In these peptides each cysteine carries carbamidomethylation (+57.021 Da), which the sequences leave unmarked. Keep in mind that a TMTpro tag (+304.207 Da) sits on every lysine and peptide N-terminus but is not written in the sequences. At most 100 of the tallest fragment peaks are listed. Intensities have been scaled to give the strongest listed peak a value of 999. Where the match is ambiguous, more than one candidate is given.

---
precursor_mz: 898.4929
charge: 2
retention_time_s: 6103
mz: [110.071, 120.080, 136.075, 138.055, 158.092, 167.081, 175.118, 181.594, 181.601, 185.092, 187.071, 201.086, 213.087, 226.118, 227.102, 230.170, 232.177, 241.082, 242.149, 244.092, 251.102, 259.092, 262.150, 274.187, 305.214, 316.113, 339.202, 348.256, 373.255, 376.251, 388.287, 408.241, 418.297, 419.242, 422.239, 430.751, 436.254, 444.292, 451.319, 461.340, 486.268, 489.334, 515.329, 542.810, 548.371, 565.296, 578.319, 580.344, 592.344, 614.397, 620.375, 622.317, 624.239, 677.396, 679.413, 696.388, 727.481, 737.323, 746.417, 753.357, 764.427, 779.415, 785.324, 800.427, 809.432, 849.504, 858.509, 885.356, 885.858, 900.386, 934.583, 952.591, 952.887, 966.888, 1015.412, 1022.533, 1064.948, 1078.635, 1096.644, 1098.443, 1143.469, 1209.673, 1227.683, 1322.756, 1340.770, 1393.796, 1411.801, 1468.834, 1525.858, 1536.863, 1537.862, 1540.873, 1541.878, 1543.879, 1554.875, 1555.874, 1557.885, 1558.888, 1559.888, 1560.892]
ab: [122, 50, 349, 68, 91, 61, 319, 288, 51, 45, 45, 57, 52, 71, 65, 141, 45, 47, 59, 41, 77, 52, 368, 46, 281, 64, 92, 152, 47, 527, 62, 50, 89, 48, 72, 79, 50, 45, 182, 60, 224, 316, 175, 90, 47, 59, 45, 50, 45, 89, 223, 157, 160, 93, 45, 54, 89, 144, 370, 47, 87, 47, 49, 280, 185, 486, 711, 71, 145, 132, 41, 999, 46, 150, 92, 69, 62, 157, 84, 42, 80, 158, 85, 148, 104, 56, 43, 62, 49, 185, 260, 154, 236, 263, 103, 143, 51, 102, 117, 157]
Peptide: ALMGS[+79.9663]PQLVAAVVR
Probability correct: 0.99
Mods: phosphorylation on S5
Elemental formula: C70[13C]7H136N19[15N]2O23PS
Error: -2.2 ppm
Share of listed intensity explained: 37%
Backbone bonds with an ion: 12 of 13
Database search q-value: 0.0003
Taxon: Mus musculus
Measured neutral mass: 1794.971 Da
Residues whose order the peaks leave open: P6-Q7
Matched peaks: y1 = 175.118 | y2 = 274.187 | y3 = 373.255 | y4 = 444.292 | y5 = 515.329 | y6 = 614.397 | y7 = 727.481 | y9 = 952.591 | b1 = 376.251 | b2 = 489.334 | b3 = 620.375 | b4 = 677.396 | y1-NH3 = 158.092 | y11-H3PO4 = 1078.635 | y12-H3PO4 = 1209.673 | y13-H3PO4 = 1322.756 | b5-H3PO4 = 746.417 | a1 = 348.256 | a2 = 461.340 | p-H3PO4++ = 849.504 | int VAA = 242.149 | int PQL = 339.202 | int PQLVAA = 580.344 | whole tag = 305.214

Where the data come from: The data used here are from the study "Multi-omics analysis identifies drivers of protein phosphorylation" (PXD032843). Sample: Mus musculus. Conditions of this sample: strain: Collaborative Cross strains (mixed in multiplex); material: heart; treatment: fasted 6 hours; extract: Fe-NTA phosphopeptide enrichment; multiplexed samples: male and female mice of 58 Collaborative Cross strains plus pooled reference. Proteolytic enzyme: trypsin. The experiment used HCD for fragmentation.